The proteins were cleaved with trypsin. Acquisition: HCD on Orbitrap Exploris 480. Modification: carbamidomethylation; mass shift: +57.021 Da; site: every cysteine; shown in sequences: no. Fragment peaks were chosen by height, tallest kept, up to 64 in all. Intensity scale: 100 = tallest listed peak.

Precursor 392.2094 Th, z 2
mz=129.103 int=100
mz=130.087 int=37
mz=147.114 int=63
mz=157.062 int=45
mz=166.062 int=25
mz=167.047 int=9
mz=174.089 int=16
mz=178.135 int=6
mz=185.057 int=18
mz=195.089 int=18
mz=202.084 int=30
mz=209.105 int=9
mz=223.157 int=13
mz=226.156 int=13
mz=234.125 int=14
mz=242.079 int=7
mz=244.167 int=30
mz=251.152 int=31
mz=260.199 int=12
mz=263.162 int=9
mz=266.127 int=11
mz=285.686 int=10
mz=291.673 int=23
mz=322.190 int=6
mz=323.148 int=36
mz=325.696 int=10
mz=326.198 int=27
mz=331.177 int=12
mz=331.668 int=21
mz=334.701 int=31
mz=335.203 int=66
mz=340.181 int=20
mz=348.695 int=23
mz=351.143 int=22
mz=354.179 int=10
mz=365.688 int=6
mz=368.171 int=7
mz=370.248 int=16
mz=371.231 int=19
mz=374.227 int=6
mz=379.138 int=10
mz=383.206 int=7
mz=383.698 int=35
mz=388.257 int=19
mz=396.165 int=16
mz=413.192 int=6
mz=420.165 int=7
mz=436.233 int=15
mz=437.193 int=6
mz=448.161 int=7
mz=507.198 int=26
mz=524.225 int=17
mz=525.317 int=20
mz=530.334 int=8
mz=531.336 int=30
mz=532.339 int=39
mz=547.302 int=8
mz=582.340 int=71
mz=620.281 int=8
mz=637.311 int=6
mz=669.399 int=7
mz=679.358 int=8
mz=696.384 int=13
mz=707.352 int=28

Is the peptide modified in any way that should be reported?
No, none.

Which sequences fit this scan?
1. SNGHQLK	0.99

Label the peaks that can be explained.
y1-H2O 129.10; y1-NH3 130.09; y1 147.11; a2 174.09; b2-NH3 185.06; internal GH 195.09; b2 202.08; b3-NH3 242.08; y2 260.20; y4^2+ 263.16; internal HQ 266.13; y5^2+ 291.67; internal GHQ 323.15; y6-NH3^2+ 340.18; y6^2+ 348.70; a4 368.17; y3-H2O 370.25; y3-NH3 371.23; b4-NH3 379.14; precursor-H2O^2+ 383.21; precursor-NH3^2+ 383.70; y3 388.26; b4 396.17; internal GHQL 436.23; internal NGHQ 437.19; b5-NH3 507.20; b5 524.23; y4 525.32; y5 582.34; b6-NH3 620.28; b6 637.31; y6-NH3 679.36; y6 696.38

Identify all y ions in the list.
y1, y2, y3, y4, y5 and y6.